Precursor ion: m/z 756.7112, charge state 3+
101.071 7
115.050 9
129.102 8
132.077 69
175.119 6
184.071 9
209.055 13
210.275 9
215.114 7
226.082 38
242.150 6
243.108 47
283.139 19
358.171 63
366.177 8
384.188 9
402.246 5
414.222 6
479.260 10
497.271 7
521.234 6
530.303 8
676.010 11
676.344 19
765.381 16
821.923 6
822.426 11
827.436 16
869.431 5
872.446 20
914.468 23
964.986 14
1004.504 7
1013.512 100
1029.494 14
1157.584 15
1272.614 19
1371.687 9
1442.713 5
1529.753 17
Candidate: NQPGQTISAVDKDSPAEQGGLR
Probability correct: 99%
Close rivals: none found
Mods: none; Molecular formula: C93H154N30O36; Precursor mass error: -1.1 ppm; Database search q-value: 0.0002; Protein match: Na(+)/H(+) exchange regulatory cofactor NHE-RF1-like (LOC116300885, A0A6P8IG82); Position in protein: 31-52; Measured neutral mass: 2267.112 Da
Fragment assignments:
y20++: 1013.512
b2: 243.108
b2-NH3: 226.082
y9: 914.468
y17++: 872.446
QPG internal: 283.139
y12: 1272.614
y20+++ isotope: 676.344
y15: 1529.753
y8: 827.436
y15++: 765.381
y11: 1157.584
y10: 1029.494
y19++: 964.986
y20+++: 676.010
y16++ isotope: 822.426
y13: 1371.687
GG internal: 115.050
PGQT internal: 384.188
y5: 530.303
PGQTI internal: 497.271
imm. Q: 101.071
y20-H2O++: 1004.504
a2: 215.114
y8++: 414.222
y16++: 821.923
y1: 175.119
y4: 402.246
y14: 1442.713

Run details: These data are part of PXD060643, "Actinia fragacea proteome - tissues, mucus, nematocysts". The sample analysed here came from Actinia fragacea. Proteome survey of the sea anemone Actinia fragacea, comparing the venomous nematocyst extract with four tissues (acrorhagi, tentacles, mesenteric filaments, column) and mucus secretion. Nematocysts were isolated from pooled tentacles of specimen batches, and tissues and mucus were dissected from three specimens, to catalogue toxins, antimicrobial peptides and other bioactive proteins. Conditions of this sample: extract: SDT buffer protein extract, trypsin digest. The peptides result from digestion with trypsin. Note that the instrument was Q Exactive HF.